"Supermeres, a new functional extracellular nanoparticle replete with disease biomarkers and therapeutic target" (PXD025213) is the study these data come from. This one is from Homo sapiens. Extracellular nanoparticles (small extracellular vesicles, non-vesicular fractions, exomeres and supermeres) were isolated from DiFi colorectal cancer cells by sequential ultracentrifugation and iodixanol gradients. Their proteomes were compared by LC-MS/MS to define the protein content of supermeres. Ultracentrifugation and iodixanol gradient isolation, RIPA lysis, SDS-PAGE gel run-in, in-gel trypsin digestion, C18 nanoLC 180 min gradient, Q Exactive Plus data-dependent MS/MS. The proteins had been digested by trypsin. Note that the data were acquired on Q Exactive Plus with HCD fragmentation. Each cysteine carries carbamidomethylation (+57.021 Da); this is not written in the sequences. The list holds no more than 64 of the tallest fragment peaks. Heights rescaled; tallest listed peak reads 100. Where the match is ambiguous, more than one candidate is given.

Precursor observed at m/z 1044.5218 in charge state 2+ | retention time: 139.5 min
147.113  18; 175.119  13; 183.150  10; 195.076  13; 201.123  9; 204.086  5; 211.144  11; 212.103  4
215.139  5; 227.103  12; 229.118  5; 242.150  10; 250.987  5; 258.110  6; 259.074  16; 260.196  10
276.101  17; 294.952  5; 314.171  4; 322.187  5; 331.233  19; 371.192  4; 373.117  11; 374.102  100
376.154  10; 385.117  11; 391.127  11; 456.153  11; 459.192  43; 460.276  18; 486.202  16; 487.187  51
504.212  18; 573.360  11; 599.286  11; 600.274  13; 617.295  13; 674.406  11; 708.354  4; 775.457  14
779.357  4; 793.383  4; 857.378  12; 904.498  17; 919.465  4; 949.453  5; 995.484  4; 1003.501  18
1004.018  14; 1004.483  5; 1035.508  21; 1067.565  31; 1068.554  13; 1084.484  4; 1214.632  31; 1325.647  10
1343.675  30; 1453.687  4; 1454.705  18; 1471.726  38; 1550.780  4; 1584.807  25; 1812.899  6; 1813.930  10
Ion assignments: 147.11 [y1 +K], 260.20 [y2 +L], 331.23 [y3 +A], 460.28 [y4 +E], 573.36 [y5 +L], 674.41 [y6 +T], 775.46 [y7 +T], 904.50 [y8 +E], 1067.57 [y9 +Y], 1214.63 [y10 +F], 1343.68 [y11 +E], 1471.73 [y12 +Q], 1584.81 [y13 +L], 276.10 [b2 +QM[+15.9949]], 391.13 [b3 +D], 504.21 [b4 +L], 617.30 [b5 +L], 1325.65 [y11-18], 1454.71 [y12-17], 212.10 [b2-64], 259.07 [b2-17], 373.12 [b3-18], 374.10 [b3-17], 486.20 [b4-18], 487.19 [b4-17], 599.29 [b5-18], 600.27 [b5-17], 857.38 [b7-17], 1035.51 [precursor-18^2], 201.12 [int. DL-28], 215.14 [int. TL], 229.12 [int. DL], 242.15 [int. LQ], 258.11 [int. QE], 314.17 [int. LEA], 371.19 [int. LQE], 376.15 [int. M[+15.9949]DL]
Shortlist:
#1 QM[+15.9949]DLLQEFYETTLEALK, very strong
Theoretical neutral mass: 2087.0133 Da | Error: +7.6 ppm | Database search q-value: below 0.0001 | Protein match: COP9 signalosome complex subunit 2 (COPS2, P61201) | Position in protein: 124-140 | Protein's organism: Homo sapiens | Measured neutral mass: 2087.029 Da